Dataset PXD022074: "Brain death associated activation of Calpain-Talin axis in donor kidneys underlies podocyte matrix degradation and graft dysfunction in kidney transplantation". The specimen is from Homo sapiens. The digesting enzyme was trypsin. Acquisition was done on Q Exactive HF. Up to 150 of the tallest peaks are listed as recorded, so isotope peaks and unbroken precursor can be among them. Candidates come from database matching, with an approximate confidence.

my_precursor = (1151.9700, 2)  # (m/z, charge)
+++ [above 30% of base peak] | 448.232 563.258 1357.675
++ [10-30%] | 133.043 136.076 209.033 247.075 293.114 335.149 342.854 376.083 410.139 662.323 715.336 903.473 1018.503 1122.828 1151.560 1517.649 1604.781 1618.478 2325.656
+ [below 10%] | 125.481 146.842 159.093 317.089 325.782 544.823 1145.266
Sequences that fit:
1) DMYEC(cam)SC(cam)PELDQLVDIC(cam)R (confidence 0.90)
PTMs: carbamidomethylation on C5, carbamidomethylation on C7 and carbamidomethylation on C17; Explained intensity: 65%; Bond coverage: 9 of 17; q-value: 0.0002; From protein: N-acetylgalactosamine kinase (GALK2, Q01415); Species: Homo sapiens; Residues the ladder does not order: D1-M2, E4-C7, P8-L10, Q12-L13, C17-R18
Assignments: Imm-C(cam) = 133.043, Imm-Y = 136.076, b2 = 247.075, YE internal = 293.114, y2 = 335.149, b3 = 410.139, y3 = 448.232, y4 = 563.258, y5 = 662.323, y7 = 903.473, y8 = 1018.503, y11 = 1357.675